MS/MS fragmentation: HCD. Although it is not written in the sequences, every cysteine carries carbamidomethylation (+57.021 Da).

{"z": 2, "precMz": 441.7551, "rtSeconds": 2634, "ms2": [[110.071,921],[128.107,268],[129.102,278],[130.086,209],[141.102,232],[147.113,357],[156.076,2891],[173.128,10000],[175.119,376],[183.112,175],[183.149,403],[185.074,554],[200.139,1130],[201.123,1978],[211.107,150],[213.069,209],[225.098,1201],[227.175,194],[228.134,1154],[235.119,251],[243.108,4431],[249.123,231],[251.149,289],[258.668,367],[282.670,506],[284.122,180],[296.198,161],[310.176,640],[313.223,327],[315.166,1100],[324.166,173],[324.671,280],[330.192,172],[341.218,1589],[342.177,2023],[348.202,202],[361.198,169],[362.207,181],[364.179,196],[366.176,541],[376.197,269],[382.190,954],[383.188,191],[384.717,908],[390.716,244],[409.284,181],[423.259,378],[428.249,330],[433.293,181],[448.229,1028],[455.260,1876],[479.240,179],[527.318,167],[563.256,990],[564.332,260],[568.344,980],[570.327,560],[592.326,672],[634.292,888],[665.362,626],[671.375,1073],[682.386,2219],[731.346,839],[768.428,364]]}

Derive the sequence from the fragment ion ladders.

Precursor: m/z 441.7551; charge: 2+; neutral mass: 881.496 Da.

Take water plus a proton (19.018) as the start and read the y series from the C-terminus:
y1 156.076: +137.058 = H
y2 243.108: +87.032 = S
y3 342.177: +99.069 = V
y4 455.260: +113.083 = L/I
y5 568.344: +113.084 = L/I
y6 682.386: +114.042 = N
Last y ion to MH+: 200.12 = possibly L/I + S, or T + V

b ladder, read from the N-terminal end, beginning with a proton (1.007):
b2 201.123: +200.116 = possibly L/I + S, or T + V
b3 315.166: +114.043 = N
b4 428.249: +113.083 = L/I

Partial sequence: {200.116}NLLVSH. Leu and Ile weigh the same, so both are written L.

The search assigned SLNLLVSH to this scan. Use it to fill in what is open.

Gap 200.116 -> SL (200.116)
Peptide mass: 881.497 Da (calculated).

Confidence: 0.99
Fragment assignments: 110.071 -> imm. H, 156.076 -> y1, 173.128 -> a2, 183.112 -> b2-H2O, 201.123 -> b2, 225.098 -> y2-H2O, 227.175 -> internal LL, 228.134 -> y4(2+), 243.108 -> y2, 315.166 -> b3, 324.166 -> y3-H2O, 341.218 -> internal LNL, 342.177 -> y3, 428.249 -> b4, 455.260 -> y4, 568.344 -> y5, 665.362 -> y6-NH3, 682.386 -> y6
Further peaks fit a co-eluting peptide: MIHPIPADSWR, 3+, precursor 441.56. Ions: 175.119 -> y1, 361.198 -> y2, 382.190 -> b3, 448.229 -> y3, 479.240 -> b4, 563.256 -> y4, 592.326 -> b5, 634.292 -> y5, 731.346 -> y6